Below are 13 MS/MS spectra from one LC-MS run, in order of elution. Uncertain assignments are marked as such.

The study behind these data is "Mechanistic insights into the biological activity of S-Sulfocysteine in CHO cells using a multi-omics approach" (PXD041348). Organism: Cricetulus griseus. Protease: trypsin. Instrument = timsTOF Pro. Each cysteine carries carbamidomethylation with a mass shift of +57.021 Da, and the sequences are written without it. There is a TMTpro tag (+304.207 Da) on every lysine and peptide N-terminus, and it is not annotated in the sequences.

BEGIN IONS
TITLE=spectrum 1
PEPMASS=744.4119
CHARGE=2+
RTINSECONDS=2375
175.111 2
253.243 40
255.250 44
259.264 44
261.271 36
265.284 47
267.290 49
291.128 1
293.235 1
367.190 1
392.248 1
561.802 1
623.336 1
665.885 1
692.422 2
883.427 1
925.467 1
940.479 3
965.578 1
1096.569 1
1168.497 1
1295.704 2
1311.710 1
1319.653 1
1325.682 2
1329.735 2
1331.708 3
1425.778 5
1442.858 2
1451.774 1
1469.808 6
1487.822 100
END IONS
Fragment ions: 692.42 -> y4 | 1096.57 -> y8 | 392.25 -> b1 | 883.43 -> b6 | 1487.82 -> parent
Assignment: STESSSGPK 0.70

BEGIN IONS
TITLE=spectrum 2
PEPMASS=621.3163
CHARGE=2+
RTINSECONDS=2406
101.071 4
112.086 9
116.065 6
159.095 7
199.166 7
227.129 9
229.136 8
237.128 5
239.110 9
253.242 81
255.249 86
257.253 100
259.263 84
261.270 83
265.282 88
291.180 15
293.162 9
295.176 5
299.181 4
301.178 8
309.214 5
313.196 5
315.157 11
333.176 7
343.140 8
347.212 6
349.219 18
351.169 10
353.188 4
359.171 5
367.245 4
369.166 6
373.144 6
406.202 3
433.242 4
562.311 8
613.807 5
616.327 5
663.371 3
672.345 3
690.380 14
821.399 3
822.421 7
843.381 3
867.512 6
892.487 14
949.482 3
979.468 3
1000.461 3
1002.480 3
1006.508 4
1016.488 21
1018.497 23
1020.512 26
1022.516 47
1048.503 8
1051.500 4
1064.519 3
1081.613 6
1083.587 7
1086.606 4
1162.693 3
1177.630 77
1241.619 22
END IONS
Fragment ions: 562.31 -> b2 | 690.38 -> b3 | 616.33 -> y5-CH4SO | 101.07 -> imm. Q | 112.09 -> imm. R-NH3
Assignment: EQQM[Oxidation]VMR 0.55; alternatively EQQMVM[Oxidation]R 0.25
The peaks do not settle the modification site.

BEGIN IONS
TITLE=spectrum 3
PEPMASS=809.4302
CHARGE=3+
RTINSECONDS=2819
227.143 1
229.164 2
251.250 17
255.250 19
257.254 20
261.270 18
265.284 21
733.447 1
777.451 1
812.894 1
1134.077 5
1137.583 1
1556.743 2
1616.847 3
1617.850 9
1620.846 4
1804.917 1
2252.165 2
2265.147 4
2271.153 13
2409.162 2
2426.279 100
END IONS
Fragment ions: 733.45 -> y5 | 1804.92 -> y16 | 2426.28 -> parent
Assignment: TSESSASSRPQAEAGPGAK 0.60

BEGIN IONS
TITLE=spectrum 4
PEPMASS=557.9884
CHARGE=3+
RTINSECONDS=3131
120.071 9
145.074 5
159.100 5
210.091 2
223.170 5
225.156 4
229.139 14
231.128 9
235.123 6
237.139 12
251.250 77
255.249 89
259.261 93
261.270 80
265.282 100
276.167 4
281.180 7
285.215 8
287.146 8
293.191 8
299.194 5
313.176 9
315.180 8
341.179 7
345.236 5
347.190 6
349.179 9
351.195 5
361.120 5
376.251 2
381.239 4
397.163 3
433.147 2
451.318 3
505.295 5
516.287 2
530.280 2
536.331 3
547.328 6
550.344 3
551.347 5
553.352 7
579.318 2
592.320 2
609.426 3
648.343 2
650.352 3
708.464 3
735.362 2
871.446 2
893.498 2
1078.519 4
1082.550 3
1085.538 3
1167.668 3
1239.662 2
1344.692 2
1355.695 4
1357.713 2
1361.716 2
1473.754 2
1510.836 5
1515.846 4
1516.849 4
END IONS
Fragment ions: 451.32 -> y1 | 708.46 -> y3 | 1167.67 -> y8 | 376.25 -> b1 | 505.30 -> b2 | 592.32 -> b3 | 893.50 -> y5-NH3
Assignment: AESGLSDTRK 0.90

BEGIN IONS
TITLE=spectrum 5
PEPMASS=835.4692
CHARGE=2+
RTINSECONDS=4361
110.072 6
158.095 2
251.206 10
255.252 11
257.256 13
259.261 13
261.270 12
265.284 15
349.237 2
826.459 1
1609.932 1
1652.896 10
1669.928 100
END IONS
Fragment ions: 158.10 -> y1-NH3 | 826.46 -> parent-H2O++ | 1669.93 -> parent | 110.07 -> imm. H
Assignment: ELQNTAANLHVR 0.60

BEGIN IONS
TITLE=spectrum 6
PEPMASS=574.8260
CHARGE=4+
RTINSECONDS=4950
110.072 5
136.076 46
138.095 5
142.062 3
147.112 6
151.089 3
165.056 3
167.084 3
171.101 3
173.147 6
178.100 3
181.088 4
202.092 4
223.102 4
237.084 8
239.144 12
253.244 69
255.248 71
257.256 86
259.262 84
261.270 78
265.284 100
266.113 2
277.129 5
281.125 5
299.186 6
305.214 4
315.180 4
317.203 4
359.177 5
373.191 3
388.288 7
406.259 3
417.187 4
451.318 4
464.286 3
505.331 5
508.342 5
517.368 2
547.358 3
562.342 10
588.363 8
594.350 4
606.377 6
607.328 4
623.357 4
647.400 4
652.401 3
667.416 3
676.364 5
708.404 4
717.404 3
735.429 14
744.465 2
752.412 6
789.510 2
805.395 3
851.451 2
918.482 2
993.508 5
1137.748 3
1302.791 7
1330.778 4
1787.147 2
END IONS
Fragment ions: 451.32 -> y1 | 508.34 -> y2 | 623.36 -> y3 | 752.41 -> y4 | 406.26 -> b1 | 505.33 -> b2 | 606.38 -> b3 | 735.43 -> b4 | 1330.78 -> b6 | 588.36 -> b3-H2O | 717.40 -> b4-H2O | 1302.79 -> a6 | 136.08 -> imm. Y | 305.21 -> tag ion
Assignment: TVTEYKVDEDGK 0.90

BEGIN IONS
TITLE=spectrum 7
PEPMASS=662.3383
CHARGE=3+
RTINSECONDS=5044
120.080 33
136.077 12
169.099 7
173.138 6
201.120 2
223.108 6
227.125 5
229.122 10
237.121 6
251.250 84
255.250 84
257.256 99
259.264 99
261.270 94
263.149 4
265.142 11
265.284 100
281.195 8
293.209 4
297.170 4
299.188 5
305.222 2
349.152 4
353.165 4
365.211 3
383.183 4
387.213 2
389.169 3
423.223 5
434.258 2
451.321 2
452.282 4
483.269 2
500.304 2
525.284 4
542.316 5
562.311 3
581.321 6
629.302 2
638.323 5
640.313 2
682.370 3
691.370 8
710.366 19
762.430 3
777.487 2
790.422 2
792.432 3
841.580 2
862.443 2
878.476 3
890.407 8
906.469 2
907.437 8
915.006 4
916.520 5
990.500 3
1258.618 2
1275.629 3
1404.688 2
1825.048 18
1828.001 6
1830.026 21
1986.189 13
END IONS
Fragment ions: 542.32 -> y4 | 907.44 -> y7 | 1275.63 -> y11 | 638.32 -> y11++ | 1404.69 -> y12 | 452.28 -> b1 | 581.32 -> b2 | 710.37 -> b3 | 525.28 -> y4-NH3 | 263.15 -> y4-NH3++ | 640.31 -> y5-NH3 | 890.41 -> y7-NH3 | 1258.62 -> y11-NH3 | 682.37 -> a3 | 120.08 -> imm. F | 136.08 -> imm. Y
Assignment: FEEPASLSYDNRPR 0.90

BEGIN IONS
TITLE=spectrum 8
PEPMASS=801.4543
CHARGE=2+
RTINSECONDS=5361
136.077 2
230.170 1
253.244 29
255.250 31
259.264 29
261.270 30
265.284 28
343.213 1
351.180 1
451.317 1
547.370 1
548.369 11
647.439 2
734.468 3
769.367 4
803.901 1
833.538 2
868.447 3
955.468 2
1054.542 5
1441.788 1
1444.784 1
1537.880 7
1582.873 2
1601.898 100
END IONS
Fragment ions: 451.32 -> y1 | 548.37 -> y2 | 647.44 -> y3 | 734.47 -> y4 | 833.54 -> y5 | 769.37 -> b4 | 868.45 -> b5 | 955.47 -> b6 | 1054.54 -> b7 | 1601.90 -> parent | 136.08 -> imm. Y
Assignment: GEYDVSVPK 0.90

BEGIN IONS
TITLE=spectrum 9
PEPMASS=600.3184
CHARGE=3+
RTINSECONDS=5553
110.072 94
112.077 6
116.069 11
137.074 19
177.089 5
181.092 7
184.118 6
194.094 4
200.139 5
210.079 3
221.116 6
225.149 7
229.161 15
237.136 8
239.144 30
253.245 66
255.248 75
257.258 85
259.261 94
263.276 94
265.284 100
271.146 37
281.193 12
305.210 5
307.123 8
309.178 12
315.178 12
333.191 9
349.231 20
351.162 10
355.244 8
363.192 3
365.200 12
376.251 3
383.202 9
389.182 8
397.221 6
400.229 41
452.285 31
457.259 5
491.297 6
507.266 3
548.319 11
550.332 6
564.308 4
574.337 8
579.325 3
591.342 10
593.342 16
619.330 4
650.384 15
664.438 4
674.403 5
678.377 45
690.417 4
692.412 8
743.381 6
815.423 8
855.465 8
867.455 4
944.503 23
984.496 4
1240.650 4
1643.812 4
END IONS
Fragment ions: 400.23 -> y3 | 855.47 -> y7 | 984.50 -> y8 | 452.29 -> b1 | 678.38 -> b3 | 815.42 -> b4 | 383.20 -> y3-NH3 | 650.38 -> a3 | 110.07 -> imm. H
Assignment: FPEHELNIDPQR 0.90

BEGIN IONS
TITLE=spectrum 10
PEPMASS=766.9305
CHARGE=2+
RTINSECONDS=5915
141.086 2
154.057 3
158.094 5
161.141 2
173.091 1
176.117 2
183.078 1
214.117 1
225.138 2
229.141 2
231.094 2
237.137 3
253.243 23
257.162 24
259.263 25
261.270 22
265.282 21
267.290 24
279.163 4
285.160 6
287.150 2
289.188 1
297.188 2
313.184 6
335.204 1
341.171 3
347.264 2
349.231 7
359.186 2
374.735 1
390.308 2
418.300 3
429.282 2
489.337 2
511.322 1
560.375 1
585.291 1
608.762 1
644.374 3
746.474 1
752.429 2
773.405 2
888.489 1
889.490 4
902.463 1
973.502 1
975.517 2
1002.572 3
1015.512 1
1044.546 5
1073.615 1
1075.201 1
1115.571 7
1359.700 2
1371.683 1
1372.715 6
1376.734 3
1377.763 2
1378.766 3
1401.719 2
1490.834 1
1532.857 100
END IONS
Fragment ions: 644.37 -> y6 | 773.41 -> y7 | 902.46 -> y8 | 973.50 -> y9 | 1044.55 -> y10 | 1115.57 -> y11 | 418.30 -> b1 | 489.34 -> b2 | 560.38 -> b3 | 889.49 -> b6 | 1002.57 -> b7 | 1073.62 -> b8 | 158.09 -> y1-NH3 | 390.31 -> a1 | 1532.86 -> parent
Assignment: LAAAEEIATSPR 0.90

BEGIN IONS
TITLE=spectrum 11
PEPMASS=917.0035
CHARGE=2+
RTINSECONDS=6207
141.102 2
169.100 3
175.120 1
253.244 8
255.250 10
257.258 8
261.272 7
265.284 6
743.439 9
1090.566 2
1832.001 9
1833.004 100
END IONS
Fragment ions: 175.12 -> y1 | 743.44 -> y7 | 1090.57 -> b8 | 1833.00 -> parent
Assignment: ESAAQALDPAISVTR 0.60

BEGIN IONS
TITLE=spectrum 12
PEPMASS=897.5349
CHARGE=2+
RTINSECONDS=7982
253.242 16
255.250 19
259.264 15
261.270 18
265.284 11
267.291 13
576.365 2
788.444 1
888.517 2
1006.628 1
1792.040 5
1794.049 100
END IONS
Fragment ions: 1006.63 -> y6 | 576.37 -> b3 | 788.44 -> b5 | 888.52 -> parent-H2O++ | 1794.05 -> parent
Assignment: ASLPDVDLDLK 0.60

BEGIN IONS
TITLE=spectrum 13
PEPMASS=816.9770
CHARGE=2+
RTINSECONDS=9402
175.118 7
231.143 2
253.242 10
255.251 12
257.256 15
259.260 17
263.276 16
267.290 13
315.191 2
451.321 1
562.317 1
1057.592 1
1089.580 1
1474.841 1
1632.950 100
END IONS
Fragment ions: 175.12 -> y1 | 562.32 -> b2 | 1632.95 -> parent
Assignment: EQLILESLLDR 0.60